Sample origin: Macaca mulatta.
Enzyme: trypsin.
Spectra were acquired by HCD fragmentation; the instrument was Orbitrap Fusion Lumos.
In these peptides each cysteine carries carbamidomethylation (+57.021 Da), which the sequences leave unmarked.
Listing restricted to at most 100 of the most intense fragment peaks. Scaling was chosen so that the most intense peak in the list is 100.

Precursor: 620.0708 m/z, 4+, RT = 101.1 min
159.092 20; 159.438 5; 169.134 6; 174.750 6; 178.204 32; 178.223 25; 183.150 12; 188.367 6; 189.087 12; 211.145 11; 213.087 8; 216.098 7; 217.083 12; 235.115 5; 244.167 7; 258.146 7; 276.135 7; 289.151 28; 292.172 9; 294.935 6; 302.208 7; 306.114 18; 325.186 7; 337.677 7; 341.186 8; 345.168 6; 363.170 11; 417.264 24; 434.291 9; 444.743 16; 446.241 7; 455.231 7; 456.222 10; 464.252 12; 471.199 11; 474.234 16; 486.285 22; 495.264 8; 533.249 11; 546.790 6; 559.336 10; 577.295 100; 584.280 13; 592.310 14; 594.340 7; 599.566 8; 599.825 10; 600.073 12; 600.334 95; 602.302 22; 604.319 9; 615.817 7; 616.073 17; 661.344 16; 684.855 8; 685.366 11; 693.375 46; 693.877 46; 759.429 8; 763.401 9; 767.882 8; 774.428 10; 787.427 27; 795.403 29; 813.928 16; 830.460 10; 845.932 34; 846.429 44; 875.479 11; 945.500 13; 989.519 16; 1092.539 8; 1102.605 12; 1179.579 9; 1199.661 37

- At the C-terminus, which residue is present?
  R = arginine.

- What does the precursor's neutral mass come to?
  Result 2476.254 Da; calc: (m/z − 1.00728) × 4.

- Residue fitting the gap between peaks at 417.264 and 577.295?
  Gap 160.031: cysteine (C) with carbamidomethylation, residue mass 160.031.

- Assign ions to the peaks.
  y4 at 533.249; y5 at 661.344; y6 at 774.428; y7 at 875.479; y8 at 989.519; y8++ at 495.264; y9 at 1102.605; y10 at 1199.661; y10++ at 600.334; y11++ at 693.375; y13++ at 795.403; y14++ at 845.932; b3 at 417.264; b4 at 577.295; b4++ at 289.151; b5++ at 337.677; b6 at 787.427; b7++ at 444.743; b8 at 945.500; b9 at 1092.539; y11-NH3++ at 684.855; y13-CH4SO++ at 763.401; y14-CH4SO++ at 813.928; b8-H2O++ at 464.252; precursor-NH3++++ at 615.817; internal PL-CO at 183.150; internal PL at 211.145; internal NT at 216.098; internal TGM(ox) at 306.114; internal PIN at 325.186; imm(W) at 159.092; precursor-NH3++++ iso1 at 616.073; y11++ iso1 at 693.877; y14++ iso1 at 846.429

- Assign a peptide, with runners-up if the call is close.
  1) RFICPLTGM(ox)WPINTLKCTPR (99%)

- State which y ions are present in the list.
  y4, y5, y6, y7, y8, y9, y10, y11, y13 and y14.

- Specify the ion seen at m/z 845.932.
  Assignment for m/z 845.932: y14++, i.e. the last 14 residues (TGMWPINTLKCTPR), charge 2+.

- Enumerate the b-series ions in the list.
  b3, b4, b5, b6, b7, b8 and b9.